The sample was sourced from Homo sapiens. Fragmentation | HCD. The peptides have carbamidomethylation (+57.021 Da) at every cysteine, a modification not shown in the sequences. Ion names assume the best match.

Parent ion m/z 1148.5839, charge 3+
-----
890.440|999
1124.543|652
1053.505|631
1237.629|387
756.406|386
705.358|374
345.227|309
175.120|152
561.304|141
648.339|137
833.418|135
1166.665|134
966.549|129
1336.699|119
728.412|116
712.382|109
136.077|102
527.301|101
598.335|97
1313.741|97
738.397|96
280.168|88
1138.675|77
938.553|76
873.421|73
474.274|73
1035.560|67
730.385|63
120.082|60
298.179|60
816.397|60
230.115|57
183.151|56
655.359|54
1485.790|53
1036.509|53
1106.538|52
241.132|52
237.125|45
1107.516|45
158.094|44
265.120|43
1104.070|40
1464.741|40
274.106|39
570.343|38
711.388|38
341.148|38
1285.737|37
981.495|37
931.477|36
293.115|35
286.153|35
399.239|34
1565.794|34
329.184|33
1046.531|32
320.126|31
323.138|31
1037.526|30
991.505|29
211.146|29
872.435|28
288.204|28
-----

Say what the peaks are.
175.120 y(1) | 288.204 y(2) | 345.227 y(3) | 474.274 y(4) | 561.304 y(5) | 648.339 y(6) | 705.358 y(7) | 833.418 y(8) | 890.440 y(9) | 1053.505 y(10) | 1124.543 y(11) | 1237.629 y(12) | 1336.699 y(13) | 1565.794 y(15) | 286.153 b(2) | 399.239 b(3) | 527.301 b(4) | 598.335 b(5) | 655.359 b(6) | 756.406 b(7) | 966.549 b(9) | 1166.665 b(11) | 1313.741 b(12) | 1485.790 b(14) | 1104.070 b(20)^2 | 158.094 y(1)-NH3 | 816.397 y(8)-NH3 | 872.435 y(9)-H2O | 873.421 y(9)-NH3 | 1106.538 y(11)-H2O | 1107.516 y(11)-NH3 | 738.397 b(7)-H2O | 1035.560 b(10)-H2O | 981.495 b(18)-H2O^2 | 570.343 a(5) | 728.412 a(7) | 938.553 a(9) | 1138.675 a(11) | 1285.737 a(12) | 183.151 PL-CO internal | 211.146 PL internal | 230.115 TQ internal | 237.125 TY-CO internal | 265.120 TY internal | 274.106 GDT internal | 280.168 PLS-H2O internal | 293.115 YE internal | 298.179 PLS internal | 320.126 FGD internal | 329.184 TQV internal | 120.082 imm(F) | 136.077 imm(Y)

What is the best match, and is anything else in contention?
RELQAGTPLSLFGDTYETQVIAYGQGSSEGLR
ID confidence: 0.99